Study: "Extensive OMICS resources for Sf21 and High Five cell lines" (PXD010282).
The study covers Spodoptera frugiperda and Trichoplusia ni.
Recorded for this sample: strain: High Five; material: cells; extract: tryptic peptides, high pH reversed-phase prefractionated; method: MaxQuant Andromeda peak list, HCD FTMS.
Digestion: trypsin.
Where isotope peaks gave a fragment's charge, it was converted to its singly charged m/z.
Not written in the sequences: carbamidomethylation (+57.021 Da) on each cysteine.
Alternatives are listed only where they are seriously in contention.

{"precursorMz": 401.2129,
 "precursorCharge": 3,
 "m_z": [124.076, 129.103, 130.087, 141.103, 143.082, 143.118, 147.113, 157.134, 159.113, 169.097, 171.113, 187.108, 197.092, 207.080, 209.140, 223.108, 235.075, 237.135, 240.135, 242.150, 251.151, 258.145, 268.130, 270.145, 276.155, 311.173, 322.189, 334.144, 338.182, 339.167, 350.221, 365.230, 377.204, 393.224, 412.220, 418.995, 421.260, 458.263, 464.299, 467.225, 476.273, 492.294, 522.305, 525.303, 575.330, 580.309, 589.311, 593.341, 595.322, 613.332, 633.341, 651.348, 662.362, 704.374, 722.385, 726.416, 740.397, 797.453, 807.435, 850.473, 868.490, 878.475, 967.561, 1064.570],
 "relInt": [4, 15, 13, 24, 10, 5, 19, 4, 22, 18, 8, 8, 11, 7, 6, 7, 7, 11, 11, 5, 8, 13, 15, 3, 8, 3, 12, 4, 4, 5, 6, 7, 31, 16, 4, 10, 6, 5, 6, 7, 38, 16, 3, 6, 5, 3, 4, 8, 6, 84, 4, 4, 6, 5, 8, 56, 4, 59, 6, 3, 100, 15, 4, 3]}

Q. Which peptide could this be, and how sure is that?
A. M[Oxidation]SVAALHVTEK, 0.99

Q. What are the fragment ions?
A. y(8) (868.490); y(5) (613.332); y(7) (797.453); y(6) (726.416); y(4) (476.273); y(3) (377.204); SV-CO internal (159.113); y(1) (147.113); SV-H2O internal (169.097); AALH internal (393.224); y(1)-H2O (129.103); y(1)-NH3 (130.087); y(2)-H2O (258.145); ALH internal (322.189); HV internal (237.135); AA internal (143.082); y(2) (276.155); SV internal (187.108); LH internal (251.151); VA internal (171.113); HVTE internal (467.225); a(2) (207.080); b(2) (235.075); y(5)-H2O (595.322); b(6)-CH4SO (525.303); b(7)-CH4SO (662.362); HV-CO internal (209.140); ALHV internal (421.260); LHV internal (350.221); VAA internal (242.150); VA-CO internal (143.118); y(4)-H2O (458.263); y(9) (967.561); b(3) (334.144); b(5)-CH4SO (412.220); HVT internal (338.182); b(3)-CH4SO (270.145); y(8)-H2O (850.473)